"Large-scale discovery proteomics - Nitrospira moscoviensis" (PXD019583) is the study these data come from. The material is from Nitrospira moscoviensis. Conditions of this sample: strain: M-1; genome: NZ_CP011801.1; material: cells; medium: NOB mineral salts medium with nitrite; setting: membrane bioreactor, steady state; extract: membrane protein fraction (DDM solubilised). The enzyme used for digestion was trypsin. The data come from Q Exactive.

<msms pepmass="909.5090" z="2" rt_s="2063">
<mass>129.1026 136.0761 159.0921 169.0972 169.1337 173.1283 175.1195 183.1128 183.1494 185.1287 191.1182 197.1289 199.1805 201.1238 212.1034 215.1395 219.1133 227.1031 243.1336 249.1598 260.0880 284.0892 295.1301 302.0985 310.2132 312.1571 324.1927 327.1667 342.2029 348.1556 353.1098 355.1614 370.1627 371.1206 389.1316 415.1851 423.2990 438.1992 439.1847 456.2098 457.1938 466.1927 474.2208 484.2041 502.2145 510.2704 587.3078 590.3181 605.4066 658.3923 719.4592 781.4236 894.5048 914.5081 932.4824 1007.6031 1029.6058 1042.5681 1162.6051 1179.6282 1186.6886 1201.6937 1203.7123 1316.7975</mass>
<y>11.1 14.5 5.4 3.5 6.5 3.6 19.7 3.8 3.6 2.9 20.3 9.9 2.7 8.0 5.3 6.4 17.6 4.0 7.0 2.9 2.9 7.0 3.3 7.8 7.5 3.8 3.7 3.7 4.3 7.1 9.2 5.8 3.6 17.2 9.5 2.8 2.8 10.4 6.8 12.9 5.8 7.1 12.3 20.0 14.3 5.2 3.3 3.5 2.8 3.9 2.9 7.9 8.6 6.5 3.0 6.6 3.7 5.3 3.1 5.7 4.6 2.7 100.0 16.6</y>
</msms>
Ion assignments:
175.12: y1 +R
781.42: y6
894.50: y7 +I
1203.71: y10 +PVI
1316.80: y11 +I
302.10: b3 +EGD
389.13: b4 +S
502.21: b5 +I
1186.69: y10-NH3
284.09: b3-H2O
371.12: b4-H2O
484.20: b5-H2O
474.22: a5
169.13: internal PV-CO
173.13: internal SI-CO
183.11: internal SI-H2O
197.13: internal PV
201.12: internal SI
215.14: internal IT
260.09: internal GDS
310.21: internal IPV
423.30: internal IIPV
136.08: imm. Y
Candidate: EGDSIIPVIITVYKDR
Certainty: very strong
Cleavages seen: 7 of 15; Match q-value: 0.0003; Observed mass: 1817.003 Da; Order not fixed by the main ion series: E1-D3, P7-I9, T11-D15